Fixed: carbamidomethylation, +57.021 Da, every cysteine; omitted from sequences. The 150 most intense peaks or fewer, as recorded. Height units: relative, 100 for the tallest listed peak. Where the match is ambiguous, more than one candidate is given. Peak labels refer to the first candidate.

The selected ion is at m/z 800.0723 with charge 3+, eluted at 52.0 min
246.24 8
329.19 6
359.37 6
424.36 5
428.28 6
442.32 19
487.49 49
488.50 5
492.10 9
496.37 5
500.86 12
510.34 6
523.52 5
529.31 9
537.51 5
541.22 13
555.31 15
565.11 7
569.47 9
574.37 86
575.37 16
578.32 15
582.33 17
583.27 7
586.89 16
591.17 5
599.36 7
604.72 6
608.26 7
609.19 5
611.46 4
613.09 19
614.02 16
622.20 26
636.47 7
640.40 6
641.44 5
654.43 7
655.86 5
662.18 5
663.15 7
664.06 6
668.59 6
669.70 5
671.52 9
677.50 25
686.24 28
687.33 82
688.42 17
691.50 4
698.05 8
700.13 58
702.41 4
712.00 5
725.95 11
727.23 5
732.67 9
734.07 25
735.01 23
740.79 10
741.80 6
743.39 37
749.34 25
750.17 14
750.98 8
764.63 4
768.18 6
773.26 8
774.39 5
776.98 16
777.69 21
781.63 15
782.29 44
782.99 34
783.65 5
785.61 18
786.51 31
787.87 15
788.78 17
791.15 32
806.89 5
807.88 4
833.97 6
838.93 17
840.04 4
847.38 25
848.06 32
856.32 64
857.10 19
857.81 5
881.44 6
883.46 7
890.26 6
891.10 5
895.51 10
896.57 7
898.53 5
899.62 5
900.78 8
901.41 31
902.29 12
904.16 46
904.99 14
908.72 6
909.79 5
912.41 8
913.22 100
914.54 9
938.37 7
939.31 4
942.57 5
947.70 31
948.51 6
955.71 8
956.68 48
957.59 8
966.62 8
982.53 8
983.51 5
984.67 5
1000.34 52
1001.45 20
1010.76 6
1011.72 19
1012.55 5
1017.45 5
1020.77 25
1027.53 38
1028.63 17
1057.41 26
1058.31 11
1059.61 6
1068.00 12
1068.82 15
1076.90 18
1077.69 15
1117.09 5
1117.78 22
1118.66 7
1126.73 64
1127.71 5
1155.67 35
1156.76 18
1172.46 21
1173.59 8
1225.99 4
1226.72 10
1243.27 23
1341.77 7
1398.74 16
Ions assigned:
  246.24 y2 +VK
  359.37 y3 +I
  487.49 y5 +GA
  574.37 y6 +S
  687.33 y7 +I
  1027.53 y10 +NIL
  1155.67 y11 +Q
  1226.72 y12 +A
  1341.77 y13 +N(+0.98)
  671.52 y13 2+
  1398.74 y14 +G
  700.13 y14 2+
  749.34 y15 2+ +V
  806.89 y16 2+ +D
  966.62 y19 2+ +DGF
  582.33 b6
  786.51 b8 +GF
  901.41 b9 +D
  1000.34 b10 +V
  500.86 b10 2+
  1057.41 b11 +G
  529.31 b11 2+
  1172.46 b12 +N(+0.98)
  586.89 b12 2+
  1243.27 b13 +A
  686.24 b14 2+ +Q
  743.39 b15 2+ +N
  856.32 b17 2+ +IL
  913.22 b18 2+ +I
  956.68 b19 2+ +S
  1020.77 b21 2+ +GA
  1076.90 b22 2+ +I
  1126.73 b23 2+ +V
  895.51 y9-H2O
  847.38 b17-H2O 2+
  1068.00 b22-H2O 2+
  622.20 b13 2+ or b7-NH3
  488.50 y5 13C
  575.37 y6 13C
  583.27 b6 13C
  688.42 y7 13C
  902.29 b9 13C
  1001.45 b10 13C
  1028.63 y10 13C
  1058.31 b11 13C
  1156.76 y11 13C
  1173.59 b12 13C
Assignment: GGHNTDGFDVGN(+0.98)AQNILISGAIVK - 98%
Modifications: deamidation on N12
Calculated monoisotopic mass: 2397.1925 Da
Share of listed intensity explained: 54%
Cleavages seen: 16 of 23
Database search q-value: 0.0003
Precursor neutral mass: 2397.195 Da
Residues whose order the peaks leave open: G1-T5, G7-F8, G20-A21

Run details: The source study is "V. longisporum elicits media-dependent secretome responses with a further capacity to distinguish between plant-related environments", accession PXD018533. Sampled organism(s): Verticillium longisporum. The sample: strain: Vl43; material: culture supernatant (exoproteome); medium: simulated xylem medium; time: 4 days in test medium after 4 days pre-culture. Digestion enzyme: trypsin. The measurements used LTQ Orbitrap Velos as the mass spectrometer and CID for fragmentation. Low-resolution MS/MS; allow 0.5 m/z on fragment masses.